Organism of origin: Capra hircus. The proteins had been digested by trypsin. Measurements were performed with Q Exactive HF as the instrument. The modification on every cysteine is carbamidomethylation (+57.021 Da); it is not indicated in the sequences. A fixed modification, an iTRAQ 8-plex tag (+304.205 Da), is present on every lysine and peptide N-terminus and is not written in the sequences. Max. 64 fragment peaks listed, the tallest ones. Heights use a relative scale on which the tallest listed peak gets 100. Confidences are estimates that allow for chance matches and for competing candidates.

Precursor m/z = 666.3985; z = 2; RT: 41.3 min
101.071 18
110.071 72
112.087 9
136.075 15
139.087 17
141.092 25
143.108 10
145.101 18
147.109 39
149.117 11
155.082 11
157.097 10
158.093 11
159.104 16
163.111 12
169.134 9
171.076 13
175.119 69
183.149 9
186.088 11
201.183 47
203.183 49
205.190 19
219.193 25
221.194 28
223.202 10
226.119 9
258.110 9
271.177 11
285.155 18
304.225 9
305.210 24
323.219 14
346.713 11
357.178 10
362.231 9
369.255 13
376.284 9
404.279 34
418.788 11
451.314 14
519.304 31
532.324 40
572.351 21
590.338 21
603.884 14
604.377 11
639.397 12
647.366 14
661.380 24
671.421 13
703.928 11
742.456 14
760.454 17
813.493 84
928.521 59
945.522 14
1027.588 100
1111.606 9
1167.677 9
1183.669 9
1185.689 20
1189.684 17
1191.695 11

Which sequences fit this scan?
VDAAVGQVIR (firm, 99%)

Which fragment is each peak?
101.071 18 imm. Q
110.071 72 n/a
112.087 9 imm. R-NH3
136.075 15 n/a
139.087 17 n/a
141.092 25 n/a
143.108 10 n/a
145.101 18 n/a
147.109 39 n/a
149.117 11 n/a
155.082 11 n/a
157.097 10 n/a
158.093 11 y1-NH3
159.104 16 n/a
163.111 12 n/a
169.134 9 n/a
171.076 13 n/a
175.119 69 y1
183.149 9 n/a
186.088 11 n/a
201.183 47 n/a
203.183 49 n/a
205.190 19 n/a
219.193 25 n/a
221.194 28 n/a
223.202 10 n/a
226.119 9 n/a
258.110 9 internal DAA
271.177 11 y2-NH3
285.155 18 internal VGQ
304.225 9 n/a
305.210 24 whole tag
323.219 14 n/a
346.713 11 n/a
357.178 10 internal DAAV
362.231 9 n/a
369.255 13 n/a
376.284 9 a1
404.279 34 b1
418.788 11 n/a
451.314 14 n/a
519.304 31 b2
532.324 40 n/a
572.351 21 y5
590.338 21 b3
603.884 14 n/a
604.377 11 n/a
639.397 12 n/a
647.366 14 n/a
661.380 24 b4
671.421 13 y6
703.928 11 n/a
742.456 14 y7
760.454 17 b5
813.493 84 y8
928.521 59 y9
945.522 14 b7
1027.588 100 b8-NH3
1111.606 9 n/a
1167.677 9 n/a
1183.669 9 n/a
1185.689 20 n/a
1189.684 17 n/a
1191.695 11 n/a

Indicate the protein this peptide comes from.
FAT atypical cadherin 1 (FAT1, A0A452F267), residues 2115 to 2124 (not unique: other genes encoding it, 5).

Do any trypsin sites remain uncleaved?
It has none.

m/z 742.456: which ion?
Peak at m/z 742.456, assigned y7: the last 7 residues (AVGQVIR), charge 1+.

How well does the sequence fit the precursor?
The theoretical m/z is 666.4011, which gives an error of -3.8 ppm.